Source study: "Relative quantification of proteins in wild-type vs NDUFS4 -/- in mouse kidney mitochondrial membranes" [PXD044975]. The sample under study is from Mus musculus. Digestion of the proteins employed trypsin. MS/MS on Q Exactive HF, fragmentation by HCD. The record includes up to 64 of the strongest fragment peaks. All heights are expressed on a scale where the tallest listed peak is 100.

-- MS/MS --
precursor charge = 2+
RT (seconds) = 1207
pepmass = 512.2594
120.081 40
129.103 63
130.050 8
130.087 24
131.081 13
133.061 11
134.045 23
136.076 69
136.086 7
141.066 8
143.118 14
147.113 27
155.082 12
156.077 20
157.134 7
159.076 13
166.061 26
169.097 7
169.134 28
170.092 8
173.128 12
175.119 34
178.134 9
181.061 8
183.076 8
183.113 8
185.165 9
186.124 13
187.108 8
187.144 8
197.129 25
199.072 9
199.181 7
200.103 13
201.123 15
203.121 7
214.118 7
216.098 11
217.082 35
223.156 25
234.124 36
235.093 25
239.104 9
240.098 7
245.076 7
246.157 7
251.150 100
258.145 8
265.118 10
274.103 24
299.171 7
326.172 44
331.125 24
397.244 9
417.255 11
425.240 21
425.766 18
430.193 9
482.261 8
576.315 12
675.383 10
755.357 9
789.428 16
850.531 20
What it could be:
  LHPVEVGGTD - near certain, 99%
Precursor error: +0.9 ppm
Explained intensity: 35%
Bonds covered: 5 of 9
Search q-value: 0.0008
Source protein: Sodium-coupled monocarboxylate transporter 1 (Slc5a8, Q8BYF6)
Organism: Mus musculus
Residues the ladder does not order: L1-H2, P3-E5
Peak identities: b2 251.150, PVE internal 326.172, y2-H2O 217.082, y2 235.093, a2 223.156, y3-H2O 274.103, y4-H2O 331.125, y1 134.045, PVEV internal 425.240, b8 789.428, b5 576.315, GGT internal 216.098, b6 675.383, y8-H2O 755.357, y5-H2O 430.193, PVEVG internal 482.261, VGG internal 214.118